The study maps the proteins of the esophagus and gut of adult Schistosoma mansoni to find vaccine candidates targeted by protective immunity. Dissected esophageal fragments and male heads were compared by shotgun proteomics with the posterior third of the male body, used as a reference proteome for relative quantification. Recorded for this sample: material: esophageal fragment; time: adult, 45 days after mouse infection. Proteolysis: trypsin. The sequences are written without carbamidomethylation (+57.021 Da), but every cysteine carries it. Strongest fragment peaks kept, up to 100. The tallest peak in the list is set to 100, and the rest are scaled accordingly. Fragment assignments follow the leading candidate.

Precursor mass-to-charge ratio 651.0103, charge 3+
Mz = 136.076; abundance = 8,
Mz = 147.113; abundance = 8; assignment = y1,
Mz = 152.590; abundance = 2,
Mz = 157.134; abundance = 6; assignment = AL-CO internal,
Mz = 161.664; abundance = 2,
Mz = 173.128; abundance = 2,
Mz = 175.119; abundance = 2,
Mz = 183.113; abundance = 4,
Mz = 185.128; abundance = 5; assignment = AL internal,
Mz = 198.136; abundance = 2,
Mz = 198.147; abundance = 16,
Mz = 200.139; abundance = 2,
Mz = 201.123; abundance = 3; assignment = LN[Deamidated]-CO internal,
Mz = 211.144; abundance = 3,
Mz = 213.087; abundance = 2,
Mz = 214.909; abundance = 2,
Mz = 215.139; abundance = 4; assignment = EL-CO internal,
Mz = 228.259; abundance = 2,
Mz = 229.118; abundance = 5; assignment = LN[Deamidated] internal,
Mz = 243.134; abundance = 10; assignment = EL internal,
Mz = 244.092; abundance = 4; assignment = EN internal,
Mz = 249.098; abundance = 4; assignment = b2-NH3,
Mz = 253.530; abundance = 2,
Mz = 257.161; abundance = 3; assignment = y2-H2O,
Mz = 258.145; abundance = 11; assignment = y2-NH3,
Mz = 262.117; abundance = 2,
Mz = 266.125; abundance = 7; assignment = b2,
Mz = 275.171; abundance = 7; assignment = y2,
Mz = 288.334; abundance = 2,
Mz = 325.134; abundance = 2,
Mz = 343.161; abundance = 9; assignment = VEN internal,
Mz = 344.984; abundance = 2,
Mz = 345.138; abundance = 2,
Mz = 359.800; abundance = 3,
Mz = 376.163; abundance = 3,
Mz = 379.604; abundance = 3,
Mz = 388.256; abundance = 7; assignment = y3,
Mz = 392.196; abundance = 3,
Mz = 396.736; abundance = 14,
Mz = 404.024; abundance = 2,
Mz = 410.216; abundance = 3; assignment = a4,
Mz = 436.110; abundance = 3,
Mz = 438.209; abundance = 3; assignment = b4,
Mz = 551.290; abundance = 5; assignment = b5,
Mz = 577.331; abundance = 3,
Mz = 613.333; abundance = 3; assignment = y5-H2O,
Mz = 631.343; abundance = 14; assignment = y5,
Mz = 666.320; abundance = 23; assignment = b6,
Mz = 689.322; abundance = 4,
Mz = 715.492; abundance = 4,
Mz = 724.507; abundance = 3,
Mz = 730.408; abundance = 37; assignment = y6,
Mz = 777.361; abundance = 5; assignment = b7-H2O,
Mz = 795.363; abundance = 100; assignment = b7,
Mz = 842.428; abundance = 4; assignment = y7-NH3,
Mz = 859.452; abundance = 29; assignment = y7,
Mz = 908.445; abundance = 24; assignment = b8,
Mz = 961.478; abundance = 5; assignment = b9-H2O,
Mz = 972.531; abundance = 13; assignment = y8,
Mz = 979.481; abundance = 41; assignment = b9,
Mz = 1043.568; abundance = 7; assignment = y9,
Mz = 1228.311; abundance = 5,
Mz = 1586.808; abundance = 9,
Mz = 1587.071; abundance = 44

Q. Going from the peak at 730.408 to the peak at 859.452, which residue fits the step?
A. It works out to 129.044, which fits glutamate (E) (residue mass 129.043).

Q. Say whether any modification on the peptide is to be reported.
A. Yes, record deamidation on N6.

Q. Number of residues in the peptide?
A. It has 17 residues.

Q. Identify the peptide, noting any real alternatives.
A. HQTALN[Deamidated]ELALEVENLQK
Probability correct: 99%

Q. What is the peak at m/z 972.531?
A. The ion at m/z 972.531 is y8, corresponding to the last 8 residues (LEVENLQK), charge 1+.

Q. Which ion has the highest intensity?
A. That peak, m/z 795.363, is b7: the first 7 residues (HQTALNE), charge 1+.

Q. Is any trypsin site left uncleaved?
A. Count: 0.

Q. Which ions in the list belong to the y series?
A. y1, y2, y3, y5, y6, y7, y8 and y9.